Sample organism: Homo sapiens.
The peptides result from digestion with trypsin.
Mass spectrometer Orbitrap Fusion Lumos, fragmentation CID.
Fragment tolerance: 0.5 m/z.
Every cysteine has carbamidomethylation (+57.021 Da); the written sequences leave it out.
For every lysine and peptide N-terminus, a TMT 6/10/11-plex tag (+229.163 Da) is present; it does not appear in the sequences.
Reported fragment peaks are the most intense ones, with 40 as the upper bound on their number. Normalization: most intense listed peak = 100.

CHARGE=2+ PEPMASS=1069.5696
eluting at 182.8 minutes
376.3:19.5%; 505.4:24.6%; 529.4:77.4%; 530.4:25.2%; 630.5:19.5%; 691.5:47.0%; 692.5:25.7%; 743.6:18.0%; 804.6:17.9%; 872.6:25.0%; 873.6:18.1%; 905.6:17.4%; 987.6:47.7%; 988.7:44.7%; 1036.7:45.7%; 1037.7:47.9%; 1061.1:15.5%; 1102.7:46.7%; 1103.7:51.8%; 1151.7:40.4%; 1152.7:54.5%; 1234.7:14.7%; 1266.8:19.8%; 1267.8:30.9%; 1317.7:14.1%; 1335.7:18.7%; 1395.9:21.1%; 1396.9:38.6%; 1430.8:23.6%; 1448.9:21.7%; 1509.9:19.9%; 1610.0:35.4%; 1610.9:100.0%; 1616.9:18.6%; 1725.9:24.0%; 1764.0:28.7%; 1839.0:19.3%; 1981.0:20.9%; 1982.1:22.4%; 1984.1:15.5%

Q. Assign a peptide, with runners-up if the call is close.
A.
1. ALDTLEDDMTISVEK (0.99)

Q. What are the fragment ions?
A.
  529.4 b3
  987.6 b7
  691.5 y4
  1102.7 b8
  1036.7 y7
  1151.7 y8
  1610.0 y12
  692.5 y4 iso1
  530.4 b3 iso1
  872.6 b6
  505.4 y2
  1395.9 y10
  1266.8 y9
  376.3 y1
  630.5 b4
  1616.9 b13-NH3
  743.6 b5
  804.6 y5
  905.6 y6
  1317.7 b10-NH3

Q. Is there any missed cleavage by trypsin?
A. None.